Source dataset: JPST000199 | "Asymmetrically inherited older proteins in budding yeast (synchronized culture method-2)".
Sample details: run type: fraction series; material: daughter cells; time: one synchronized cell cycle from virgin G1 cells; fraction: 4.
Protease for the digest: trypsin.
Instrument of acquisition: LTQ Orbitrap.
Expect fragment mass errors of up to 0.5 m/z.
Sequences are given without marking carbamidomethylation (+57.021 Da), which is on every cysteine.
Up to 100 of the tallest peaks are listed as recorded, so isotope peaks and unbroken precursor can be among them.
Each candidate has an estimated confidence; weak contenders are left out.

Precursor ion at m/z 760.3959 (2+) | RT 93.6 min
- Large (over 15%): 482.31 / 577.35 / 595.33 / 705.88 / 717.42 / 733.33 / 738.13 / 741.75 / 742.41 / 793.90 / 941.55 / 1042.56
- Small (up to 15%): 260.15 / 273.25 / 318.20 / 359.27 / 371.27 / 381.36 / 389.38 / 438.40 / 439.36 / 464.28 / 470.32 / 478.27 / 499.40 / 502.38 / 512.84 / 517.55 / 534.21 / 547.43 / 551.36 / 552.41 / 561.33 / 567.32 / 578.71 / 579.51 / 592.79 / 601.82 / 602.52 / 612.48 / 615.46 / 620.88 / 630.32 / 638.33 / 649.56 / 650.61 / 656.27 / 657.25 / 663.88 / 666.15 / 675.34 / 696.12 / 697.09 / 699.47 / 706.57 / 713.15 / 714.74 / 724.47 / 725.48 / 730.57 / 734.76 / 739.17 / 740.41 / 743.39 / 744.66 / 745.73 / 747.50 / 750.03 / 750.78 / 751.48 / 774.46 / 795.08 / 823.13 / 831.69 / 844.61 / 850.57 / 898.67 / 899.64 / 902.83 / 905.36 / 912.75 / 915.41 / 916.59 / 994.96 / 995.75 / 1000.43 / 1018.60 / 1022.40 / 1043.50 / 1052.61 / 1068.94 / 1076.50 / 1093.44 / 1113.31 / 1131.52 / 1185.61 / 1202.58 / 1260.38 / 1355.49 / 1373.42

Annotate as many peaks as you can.
260.15 is y2; 318.20 is b3; 371.27 is y3-H2O; 478.27 is b4; 502.38 is y4; 551.36 is a5; 561.33 is b5-H2O; 601.82 is y10²⁺; 615.46 is y5; 675.34 is y11²⁺; 751.48 is precursor-H2O²⁺; 905.36 is b8; 941.55 is y8; 1000.43 is b9-H2O; 1042.56 is y9; 1043.50 is y9+i; 1131.52 is b10; 1185.61 is y10-NH3; 1202.58 is y10

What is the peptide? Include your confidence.
LGFCTPNDIIELK 0.99

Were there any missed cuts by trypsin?
There are none.

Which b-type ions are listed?
b3, b4, b8 and b10.

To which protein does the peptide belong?
ATP-dependent RNA helicase DOB1 (MTR4, P47047), residues 892 to 904.

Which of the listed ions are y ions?
y2, y4, y5, y8, y9, y10 and y11.